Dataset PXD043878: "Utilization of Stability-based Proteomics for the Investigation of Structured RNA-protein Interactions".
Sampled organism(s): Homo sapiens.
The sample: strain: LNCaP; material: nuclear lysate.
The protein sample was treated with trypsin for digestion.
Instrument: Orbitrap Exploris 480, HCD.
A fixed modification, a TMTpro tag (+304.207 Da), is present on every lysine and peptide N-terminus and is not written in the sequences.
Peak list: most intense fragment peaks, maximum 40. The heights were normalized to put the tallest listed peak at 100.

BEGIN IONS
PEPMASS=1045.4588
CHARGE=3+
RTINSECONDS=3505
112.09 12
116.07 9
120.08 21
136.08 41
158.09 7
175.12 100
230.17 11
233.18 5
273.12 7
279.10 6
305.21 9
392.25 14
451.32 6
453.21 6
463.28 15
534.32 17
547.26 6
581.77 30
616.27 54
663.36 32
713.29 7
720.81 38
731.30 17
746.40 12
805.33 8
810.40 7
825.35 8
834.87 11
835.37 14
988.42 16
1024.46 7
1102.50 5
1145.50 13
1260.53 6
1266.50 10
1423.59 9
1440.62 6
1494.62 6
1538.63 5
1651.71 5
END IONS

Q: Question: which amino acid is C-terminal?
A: R (arginine).

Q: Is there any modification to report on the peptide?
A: Yes, namely oxidation on M5.

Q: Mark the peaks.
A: 175.12 y1 +R; 453.21 y3 +YD; 616.27 y4 +Y; 731.30 y5 +D; 581.77 y8^2 +FQR; 1440.62 y10 +YD; 720.81 y10^2; 834.87 y12^2 +LD; 392.25 b1 +S; 463.28 b2 +A; 534.32 b3 +A; 663.36 b4 +E; 810.40 b5 +M[+15.9949]; 158.09 y1-NH3; 273.12 y2-NH3; 713.29 y5-H2O; 1145.50 y8-NH3; 1260.53 y9-NH3; 1423.59 y10-NH3; 1538.63 y11-NH3; 1651.71 y12-NH3; 746.40 b5-CH4SO; 279.10 internal DY; 547.26 internal DFQR; 112.09 imm(R-NH3); 120.08 imm(F); 136.08 imm(Y); 305.21 tag ion; 835.37 y12^2 isotope

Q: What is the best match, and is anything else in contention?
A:
1. SAAEM[+15.9949]YGSSFDLDYDFQRDYYDR, 0.99

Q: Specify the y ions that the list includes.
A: y1, y3, y4, y5, y8, y10 and y12.

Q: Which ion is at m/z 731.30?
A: At m/z 731.30 the ion is y5, which denotes the last 5 residues (DYYDR), charge 1+.